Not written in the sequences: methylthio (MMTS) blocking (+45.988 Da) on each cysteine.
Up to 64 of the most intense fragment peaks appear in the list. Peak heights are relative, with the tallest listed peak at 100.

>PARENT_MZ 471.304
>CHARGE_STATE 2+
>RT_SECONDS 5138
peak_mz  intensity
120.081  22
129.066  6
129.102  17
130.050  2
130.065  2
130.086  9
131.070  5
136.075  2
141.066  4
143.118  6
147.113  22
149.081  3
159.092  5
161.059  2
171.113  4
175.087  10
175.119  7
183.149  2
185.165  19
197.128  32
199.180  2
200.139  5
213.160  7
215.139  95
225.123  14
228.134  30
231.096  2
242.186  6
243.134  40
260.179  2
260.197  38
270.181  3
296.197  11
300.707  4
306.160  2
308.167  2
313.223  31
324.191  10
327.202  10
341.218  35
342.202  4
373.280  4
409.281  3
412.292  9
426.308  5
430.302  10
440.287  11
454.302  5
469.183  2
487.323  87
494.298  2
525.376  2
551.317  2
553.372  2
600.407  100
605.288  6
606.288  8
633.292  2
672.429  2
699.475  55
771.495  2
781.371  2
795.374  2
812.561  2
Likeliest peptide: ELVLGGIIK
P(correct): 99%
Next best: none
Modifications: none; Elemental formula: C44H80N10O12; Monoisotopic mass: 940.5957 Da; Share of listed intensity explained: 75%; Cleavages seen: 8 of 8; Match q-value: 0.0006; Protein: Transmembrane protein (Mp_6g14800, A0AAF6BS42); Position in protein: 416-424; Protein's organism: Marchantia polymorpha
Interpreted peaks:
- 147.113: y1
- 260.197: y2
- 373.280: y3
- 430.302: y4
- 487.323: y5
- 600.407: y6
- 300.707: y6^2
- 699.475: y7
- 812.561: y8
- 243.134: b2
- 342.202: b3
- 129.102: y1-H2O
- 130.086: y1-NH3
- 242.186: y2-H2O
- 412.292: y4-H2O
- 225.123: b2-H2O
- 324.191: b3-H2O
- 494.298: b5-H2O
- 551.317: b6-H2O
- 215.139: a2
- 143.118: internal-LG-CO
- 171.113: internal-LG
- 185.165: internal-LV-CO
- 213.160: internal-LV
- 228.134: internal-LGG
- 270.181: internal-VLG
- 327.202: internal-VLGG
- 341.218: internal-LGGI

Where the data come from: Sample organism: Marchantia polymorpha. Digestion was done with trypsin. The mass spectrometer used was Orbitrap Exploris 480, with HCD as the fragmentation method.